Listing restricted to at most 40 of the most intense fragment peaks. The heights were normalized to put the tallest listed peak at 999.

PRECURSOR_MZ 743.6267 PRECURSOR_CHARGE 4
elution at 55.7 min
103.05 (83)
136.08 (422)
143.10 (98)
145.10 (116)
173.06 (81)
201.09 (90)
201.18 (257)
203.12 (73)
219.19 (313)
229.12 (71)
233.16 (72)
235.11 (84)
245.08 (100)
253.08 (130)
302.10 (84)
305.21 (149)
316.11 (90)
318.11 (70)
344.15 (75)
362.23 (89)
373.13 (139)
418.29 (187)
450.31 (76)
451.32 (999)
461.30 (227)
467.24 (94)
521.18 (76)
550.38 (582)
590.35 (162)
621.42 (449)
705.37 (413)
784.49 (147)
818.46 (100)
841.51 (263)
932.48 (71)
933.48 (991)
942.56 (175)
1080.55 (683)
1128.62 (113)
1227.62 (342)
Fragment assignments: [(451.32, "y1+"), (550.38, "y2+"), (621.42, "y3+"), (784.49, "y4+"), (841.51, "y5+"), (942.56, "y6+"), (1128.62, "y8+"), (362.23, "b1+"), (461.30, "b2+"), (590.35, "b3+"), (705.37, "b4+"), (818.46, "b5+"), (933.48, "b6+"), (1080.55, "b7+"), (1227.62, "b8+"), (173.06, "GD internal"), (201.09, "EA internal"), (229.12, "VE internal"), (235.11, "YA internal"), (245.08, "ED internal"), (302.10, "GDE internal"), (316.11, "DEA internal"), (318.11, "AMD internal"), (344.15, "VED internal"), (373.13, "GDEA internal"), (136.08, "immonium Y")]
Leading candidate: [iTRAQ8plex]-GVEDLDFFIGDEAMDATGYAVK[iTRAQ8plex] (near certain, 99%)
Mods: an iTRAQ 8-plex tag on the N-terminus and an iTRAQ 8-plex tag on K22
Precursor mass error: -0.2 ppm
Share of listed intensity explained: 80%
Backbone bonds with an ion: 15 of 21
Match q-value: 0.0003
Source protein: Actin-related protein 3 (C7M84_008669, A0A423T941)
Position in protein: 110-131
Taxon: Penaeus vannamei
Neutral mass: 2970.478 Da
Stretches of unproven order: I9-M14, D15-A16

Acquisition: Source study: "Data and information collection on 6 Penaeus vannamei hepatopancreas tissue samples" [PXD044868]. Sample from Penaeus vannamei. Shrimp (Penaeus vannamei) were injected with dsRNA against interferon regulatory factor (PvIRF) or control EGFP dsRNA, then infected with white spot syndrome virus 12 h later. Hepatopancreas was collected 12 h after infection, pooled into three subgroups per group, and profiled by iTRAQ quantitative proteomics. The sample: material: hepatopancreas; treatment: white spot syndrome virus infection; time: 12 h post infection. Digest: trypsin. Instrument for these spectra: Q Exactive HF.